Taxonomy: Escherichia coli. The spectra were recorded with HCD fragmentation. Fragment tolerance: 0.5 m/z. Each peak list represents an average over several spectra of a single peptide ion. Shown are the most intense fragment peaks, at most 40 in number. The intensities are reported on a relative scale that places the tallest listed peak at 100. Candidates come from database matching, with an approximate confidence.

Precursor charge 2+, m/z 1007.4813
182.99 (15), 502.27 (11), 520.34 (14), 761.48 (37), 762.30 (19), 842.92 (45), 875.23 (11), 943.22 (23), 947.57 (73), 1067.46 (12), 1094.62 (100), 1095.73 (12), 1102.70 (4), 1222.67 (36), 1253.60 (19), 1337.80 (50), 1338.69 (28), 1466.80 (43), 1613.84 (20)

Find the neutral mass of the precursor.
2012.948 Da, i.e. (m/z − 1.00728) × 2.

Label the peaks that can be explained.
182.99 is b2-H2O, 520.34 is a5, 761.48 is y7, 762.30 is y7 M+1, 842.92 is y14++, 943.22 is y16++, 947.57 is y8, 1067.46 is b9, 1094.62 is y9, 1095.73 is y9 M+1, 1222.67 is y10, 1253.60 is b10, 1337.80 is y11, 1338.69 is y11 M+1, 1466.80 is y12, 1613.84 is y13

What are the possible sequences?
EAEAFEDKFWSGIELSR
Match confidence: secure, 99%

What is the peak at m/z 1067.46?
The annotation at m/z 1067.46 is b9, which stands for the first 9 residues (EAEAFEDKF), charge 1+.